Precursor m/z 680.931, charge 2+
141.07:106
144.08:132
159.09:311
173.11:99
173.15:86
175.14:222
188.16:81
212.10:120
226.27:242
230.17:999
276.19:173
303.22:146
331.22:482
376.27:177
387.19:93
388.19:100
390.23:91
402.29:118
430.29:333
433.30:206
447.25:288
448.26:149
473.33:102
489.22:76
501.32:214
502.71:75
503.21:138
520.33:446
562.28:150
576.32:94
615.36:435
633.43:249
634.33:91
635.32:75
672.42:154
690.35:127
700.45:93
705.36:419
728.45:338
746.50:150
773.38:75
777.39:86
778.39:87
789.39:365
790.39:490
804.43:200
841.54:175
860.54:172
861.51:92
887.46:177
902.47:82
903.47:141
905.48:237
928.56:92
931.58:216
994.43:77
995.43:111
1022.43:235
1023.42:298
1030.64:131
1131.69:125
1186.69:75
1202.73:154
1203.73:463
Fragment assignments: 376.27 = y1 | 433.30 = y2 | 520.33 = y3 | 746.50 = y5 | 860.54 = y6 | 931.58 = y7 | 1030.64 = y8 | 331.22 = b1 | 430.29 = b2 | 501.32 = b3 | 615.36 = b4 | 728.45 = b5 | 841.54 = b6 | 928.56 = b7 | 303.22 = a1 | 402.29 = a2 | 473.33 = a3 | 700.45 = a5 | 672.42 = p-NH3++ | 230.17 = tag ion
Suggested sequence: (tmt)-TVANLLSGK(tmt)
Conf.: 99%
Modifications: a TMT 6/10/11-plex tag on the N-terminus and a TMT 6/10/11-plex tag on K9
Bond coverage: 8 of 8
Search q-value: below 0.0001
Protein: Treacle protein (TCOF1, Q13428)
Residues: 147-155
Taxon: Homo sapiens
Observed mass: 1359.847 Da

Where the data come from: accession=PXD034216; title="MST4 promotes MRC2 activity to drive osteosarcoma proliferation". The sample originates from Homo sapiens. The sample: strain: SaOS-2; material: osteosarcoma cells; tmt mix: MST4 overexpression and empty vector control, three replicates each. Digestion enzyme: trypsin. Measured on Orbitrap Fusion (HCD).